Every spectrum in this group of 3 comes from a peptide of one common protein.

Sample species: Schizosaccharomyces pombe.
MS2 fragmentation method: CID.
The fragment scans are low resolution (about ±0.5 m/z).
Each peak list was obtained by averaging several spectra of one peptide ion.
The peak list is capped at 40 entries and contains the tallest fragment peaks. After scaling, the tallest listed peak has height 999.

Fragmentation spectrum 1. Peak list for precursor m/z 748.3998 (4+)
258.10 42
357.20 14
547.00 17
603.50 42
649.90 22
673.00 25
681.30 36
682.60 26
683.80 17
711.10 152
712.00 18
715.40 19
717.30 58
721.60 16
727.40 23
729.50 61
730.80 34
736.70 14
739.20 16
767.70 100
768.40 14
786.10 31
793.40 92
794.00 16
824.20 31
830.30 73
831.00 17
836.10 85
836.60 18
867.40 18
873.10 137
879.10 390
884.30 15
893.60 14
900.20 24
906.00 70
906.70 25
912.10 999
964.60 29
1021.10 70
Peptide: AWVEQIDTTHYLIGSAIGPHPFPTIVK
Confidence in the match: 99%
What each peak is:
* 603.50 = y11++
* 682.60 = y13++ +SA
* 711.10 = y14++ +G
* 767.70 = y15++ +I
* 649.90 = y18+++ +HYL
* 717.30 = y20+++ +TT
* 793.40 = y22+++ +ID
* 836.10 = y23+++ +Q
* 879.10 = y24+++ +E
* 912.10 = y25+++ +V
* 258.10 = b2+ +AW
* 727.40 = b6+
* 673.00 = b11++
* 729.50 = b12++ +L
* 786.10 = b13++ +I

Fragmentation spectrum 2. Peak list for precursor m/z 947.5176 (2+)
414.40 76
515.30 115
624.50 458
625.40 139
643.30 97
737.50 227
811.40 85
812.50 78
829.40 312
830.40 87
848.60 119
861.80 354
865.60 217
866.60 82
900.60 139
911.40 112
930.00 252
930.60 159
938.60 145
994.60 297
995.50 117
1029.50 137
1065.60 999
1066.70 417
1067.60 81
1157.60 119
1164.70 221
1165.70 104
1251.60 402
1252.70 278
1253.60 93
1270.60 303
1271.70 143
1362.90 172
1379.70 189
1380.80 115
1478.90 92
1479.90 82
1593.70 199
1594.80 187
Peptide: GDKDVQSVAEQLPILGPK
Confidence in the match: 99%
What each peak is:
* 414.40 = y4+
* 624.50 = y6+ +PI
* 737.50 = y7+ +L
* 865.60 = y8+ +Q
* 994.60 = y9+ +E
* 1065.60 = y10+ +A
* 1164.70 = y11+ +V
* 1251.60 = y12+ +S
* 1379.70 = y13+ +Q
* 1478.90 = y14+ +V
* 861.80 = y16++ +KD
* 515.30 = b5+
* 643.30 = b6+ +Q
* 829.40 = b8+ +SV
* 1029.50 = b10+ +AE
* 1157.60 = b11+ +Q
* 1270.60 = b12+ +L
* 848.60 = y8-NH3+
* 811.40 = b8-H2O+
* 1593.70 = b15+ or y15+
* 938.60 = parent-H2O++
* 625.40 = y6+ isotope
* 830.40 = b8+ isotope
* 866.60 = y8+ isotope
* 995.50 = y9+ isotope
* 1066.70 = y10+ isotope
* 1165.70 = y11+ isotope
* 1252.70 = y12+ isotope
* 1271.70 = b12+ isotope
* 1380.80 = y13+ isotope
* 1479.90 = y14+ isotope

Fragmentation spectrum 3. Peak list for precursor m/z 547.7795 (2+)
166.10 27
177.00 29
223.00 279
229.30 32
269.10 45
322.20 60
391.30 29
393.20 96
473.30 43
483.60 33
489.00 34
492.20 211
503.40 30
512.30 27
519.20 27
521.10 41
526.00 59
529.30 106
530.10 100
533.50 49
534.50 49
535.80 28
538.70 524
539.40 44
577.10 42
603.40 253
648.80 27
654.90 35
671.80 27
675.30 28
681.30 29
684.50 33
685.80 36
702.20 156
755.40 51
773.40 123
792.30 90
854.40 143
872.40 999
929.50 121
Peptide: FAGDTPLAVGF
Confidence in the match: 99%
What each peak is:
* 166.10 = y1+ +F
* 223.00 = y2+ +G
* 322.20 = y3+ +V
* 393.20 = y4+ +A
* 603.40 = y6+ +PL
* 391.30 = b4+
* 492.20 = b5+ +T
* 702.20 = b7+ +PL
* 773.40 = b8+ +A
* 872.40 = b9+ +V
* 929.50 = b10+ +G
* 755.40 = b8-H2O+
* 854.40 = b9-H2O+
* 538.70 = parent-H2O++

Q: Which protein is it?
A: Tryptophan synthase (trp2, O13831).

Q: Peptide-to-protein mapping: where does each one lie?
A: FAGDTPLAVGF (206-216), AWVEQIDTTHYLIGSAIGPHPFPTIVK (470-496), GDKDVQSVAEQLPILGPK (673-690).

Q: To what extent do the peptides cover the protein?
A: 56 of 697 residues, which is 8%.